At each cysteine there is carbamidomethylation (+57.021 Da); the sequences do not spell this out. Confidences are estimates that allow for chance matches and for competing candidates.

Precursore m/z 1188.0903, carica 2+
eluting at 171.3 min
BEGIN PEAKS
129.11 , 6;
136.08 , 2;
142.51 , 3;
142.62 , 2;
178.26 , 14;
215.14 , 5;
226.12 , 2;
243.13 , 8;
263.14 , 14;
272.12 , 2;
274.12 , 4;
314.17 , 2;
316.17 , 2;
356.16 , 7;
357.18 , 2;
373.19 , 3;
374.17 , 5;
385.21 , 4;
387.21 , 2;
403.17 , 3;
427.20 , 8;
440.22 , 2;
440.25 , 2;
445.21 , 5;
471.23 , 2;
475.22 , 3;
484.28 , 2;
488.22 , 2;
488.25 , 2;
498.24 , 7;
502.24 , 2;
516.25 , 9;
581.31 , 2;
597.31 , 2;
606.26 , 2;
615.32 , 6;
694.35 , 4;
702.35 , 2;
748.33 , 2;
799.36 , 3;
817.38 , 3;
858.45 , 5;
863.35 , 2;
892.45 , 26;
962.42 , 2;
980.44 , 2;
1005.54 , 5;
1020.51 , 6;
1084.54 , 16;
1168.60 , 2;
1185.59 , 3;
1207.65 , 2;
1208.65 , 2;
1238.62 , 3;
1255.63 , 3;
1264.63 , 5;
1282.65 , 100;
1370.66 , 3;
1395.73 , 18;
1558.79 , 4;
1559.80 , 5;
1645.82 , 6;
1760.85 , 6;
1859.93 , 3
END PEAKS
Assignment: ELMAAVDSYIPTPERPVDQPF - 99%
Elemental formula: C107H163N25O34S; Calculated mass: 2374.1515 Da; Intensity explained: 73%; Backbone bonds with an ion: 14 of 20
Explained peaks: imm(Y) 136.08; a(2) 215.14; int(QP) 226.12; b(2) 243.13; y(2) 263.14; int(MAA) 274.12; int(LMA) 316.17; b(3)-H2O 356.16; int(AAVD) 357.18; int(MAAV) 373.19; b(3) 374.17; int(LMAA) 387.21; b(4)-H2O 427.20; int(PVDQ) 440.22; b(4) 445.21; b(5)-H2O 498.24; b(5) 516.25; int(PTPER) 581.31; b(6)-H2O 597.31; b(6) 615.32; int(PERPVD) 694.35; y(6) 702.35; b(8)-H2O 799.36; b(8) 817.38; y(7) 858.45; b(9) 980.44; y(9) 1084.54; y(10) 1185.59; y(11)-H2O 1264.63; y(11) 1282.65; b(13)-H2O 1370.66; y(12) 1395.73; y(13) 1558.79; y(13)+i 1559.80; y(14) 1645.82; y(15) 1760.85; y(16) 1859.93

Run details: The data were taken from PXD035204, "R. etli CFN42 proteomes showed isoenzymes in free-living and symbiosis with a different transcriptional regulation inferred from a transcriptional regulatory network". Sample from Rhizobium etli CFN 42. Recorded for this sample: strain: CFN42; material: free-living cells; setting: free-living culture; time: 6 h growth; medium: minimal medium with ammonium chloride and succinate. Proteolysis: trypsin. Fragmentation was carried out by HCD, with LTQ as the instrument.